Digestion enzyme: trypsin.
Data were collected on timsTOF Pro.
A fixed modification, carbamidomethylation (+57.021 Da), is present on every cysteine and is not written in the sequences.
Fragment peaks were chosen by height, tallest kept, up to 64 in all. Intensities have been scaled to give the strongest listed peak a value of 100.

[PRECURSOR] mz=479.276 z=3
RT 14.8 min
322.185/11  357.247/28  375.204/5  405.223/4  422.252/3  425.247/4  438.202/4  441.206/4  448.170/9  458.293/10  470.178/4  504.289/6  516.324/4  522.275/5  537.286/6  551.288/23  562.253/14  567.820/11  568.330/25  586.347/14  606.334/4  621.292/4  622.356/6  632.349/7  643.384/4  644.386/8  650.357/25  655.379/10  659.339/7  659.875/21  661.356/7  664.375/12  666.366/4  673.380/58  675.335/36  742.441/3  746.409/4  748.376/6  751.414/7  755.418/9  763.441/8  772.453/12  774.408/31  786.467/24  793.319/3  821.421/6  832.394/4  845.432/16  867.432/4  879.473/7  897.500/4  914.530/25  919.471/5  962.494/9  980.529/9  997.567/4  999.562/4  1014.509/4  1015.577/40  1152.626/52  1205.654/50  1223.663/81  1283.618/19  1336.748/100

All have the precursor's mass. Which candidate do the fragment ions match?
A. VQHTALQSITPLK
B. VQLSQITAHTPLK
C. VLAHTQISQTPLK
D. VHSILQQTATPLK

Candidate C.

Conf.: 99%
Peaks accounted for:
- int LAH, 322.185
- y3, 357.247
- y4, 458.293
- b5-H2O, 504.289
- y5, 586.347
- b6-H2O, 632.349
- b6, 650.357
- y6-H2O, 655.379
- y12-H2O 2+, 659.875
- y6, 673.380
- b7-NH3, 746.409
- b7, 763.441
- y7, 786.467
- y8-NH3, 897.500
- y8, 914.530
- y9-H2O, 997.567
- y9, 1015.577
- y10, 1152.626
- y11-H2O, 1205.654
- y11, 1223.663
- y12, 1336.748